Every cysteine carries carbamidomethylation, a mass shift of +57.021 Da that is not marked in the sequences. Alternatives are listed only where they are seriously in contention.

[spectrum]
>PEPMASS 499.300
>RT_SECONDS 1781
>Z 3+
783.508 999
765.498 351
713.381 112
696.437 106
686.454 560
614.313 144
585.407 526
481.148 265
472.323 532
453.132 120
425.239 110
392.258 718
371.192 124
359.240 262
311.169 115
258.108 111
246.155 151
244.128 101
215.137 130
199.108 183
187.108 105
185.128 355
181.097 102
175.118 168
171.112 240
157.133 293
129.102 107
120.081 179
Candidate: LAADVSGVPTIILAR
Probability correct: 99%
Next best: n/a
Mods: none
Theoretical neutral mass: 1494.8770 Da
Bond coverage: 10 of 14
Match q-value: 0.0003
Precursor neutral mass: 1494.878 Da
Fragment ions:
157.133,a2
171.112,int(PT-CO)
175.118,y1
181.097,int(PT-H2O)
185.128,b2
187.108,int(VS)
199.108,int(PT)
215.137,int(TI)
244.128,int(VSG)
246.155,y2
258.108,int(AAD)
359.240,y3
371.192,b4
392.258,y7++
472.323,y4
585.407,y5
614.313,b7
686.454,y6
713.381,b8
765.498,y7-H2O
783.508,y7

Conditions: Sample conditions: material: biological traces on historical clothing; extract: SDS-PAGE single band, trypsin digest. Protein cleavage by trypsin. Tandem mass spectra were obtained on Orbitrap Astral.